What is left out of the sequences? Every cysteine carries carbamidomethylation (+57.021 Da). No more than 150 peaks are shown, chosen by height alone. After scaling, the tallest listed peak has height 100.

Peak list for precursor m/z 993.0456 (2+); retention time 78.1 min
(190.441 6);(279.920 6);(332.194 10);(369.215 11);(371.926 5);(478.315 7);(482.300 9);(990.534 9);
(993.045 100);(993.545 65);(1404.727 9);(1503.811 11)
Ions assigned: y3 (332.194) | y8 (990.534) | y12 (1404.727) | y13 (1503.811) | b4 (369.215) | b5 (482.300) | parent 2+ (993.045) | parent 2+ isotope (993.545)
Proposed sequence: SPIALVNSVNPYRIEGQK
Confidence: 0.90
Modified residues: none | Monoisotopic mass: 1984.0742 Da | Precursor mass error: +1.2 ppm | Bonds covered: 5 of 17 | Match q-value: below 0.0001 | Protein: Threonine synthase (thrC, P04990) | Residues: 146-163 | Organism: Bacillus subtilis

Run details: Organisms in this study: Escherichia coli and Bacillus subtilis subsp. subtilis 6051-HGW. The sample: strain: ATCC 6051; material: cells; medium: Bacillus minimal medium with glucose; treatment: glucose-2-13C labeling; dose: 0% 13C2 glucose (natural abundance). Digestion of the proteins employed trypsin. Which instrument and fragmentation? Q Exactive Plus and HCD.